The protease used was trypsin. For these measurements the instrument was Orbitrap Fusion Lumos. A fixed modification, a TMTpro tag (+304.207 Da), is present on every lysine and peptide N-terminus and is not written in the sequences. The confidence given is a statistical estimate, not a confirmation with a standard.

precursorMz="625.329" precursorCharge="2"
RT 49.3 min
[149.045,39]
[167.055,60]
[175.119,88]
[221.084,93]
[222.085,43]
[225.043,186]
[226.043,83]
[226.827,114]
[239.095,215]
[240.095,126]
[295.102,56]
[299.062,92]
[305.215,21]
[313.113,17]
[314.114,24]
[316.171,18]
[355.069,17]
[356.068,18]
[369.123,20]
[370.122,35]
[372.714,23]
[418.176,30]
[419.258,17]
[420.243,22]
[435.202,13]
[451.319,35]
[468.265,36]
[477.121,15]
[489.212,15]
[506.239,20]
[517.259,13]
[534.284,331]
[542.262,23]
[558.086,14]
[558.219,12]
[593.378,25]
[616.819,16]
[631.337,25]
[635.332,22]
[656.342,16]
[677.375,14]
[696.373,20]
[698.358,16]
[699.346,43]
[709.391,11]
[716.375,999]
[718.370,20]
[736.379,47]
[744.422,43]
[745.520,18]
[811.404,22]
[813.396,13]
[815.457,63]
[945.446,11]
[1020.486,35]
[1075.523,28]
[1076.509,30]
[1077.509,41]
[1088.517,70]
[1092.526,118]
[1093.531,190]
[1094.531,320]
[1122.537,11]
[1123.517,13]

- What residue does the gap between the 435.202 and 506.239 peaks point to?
  For a gap of 71.037, the match is alanine (A), with residue mass 71.037.

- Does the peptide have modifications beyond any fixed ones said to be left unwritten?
  Yes, the peptide bears deamidation on Q7.

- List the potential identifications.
  NDPLAMQ(+0.98)R
Confidence: high

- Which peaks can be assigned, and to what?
  y6	716.38
b2	534.28
y1	175.12
b5	815.46
b4	744.42
y6-NH3	699.35
y3-NH3	418.18
b3	631.34
internal PLAMQ(+0.98)	542.26
tag ion	305.22
y4	506.24
internal LAM	316.17
b1	419.26
p-NH3++	616.82
y4-NH3	489.21
y7-H2O	813.40
b2-NH3	517.26
y3	435.20

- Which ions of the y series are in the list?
  y1, y3, y4 and y6.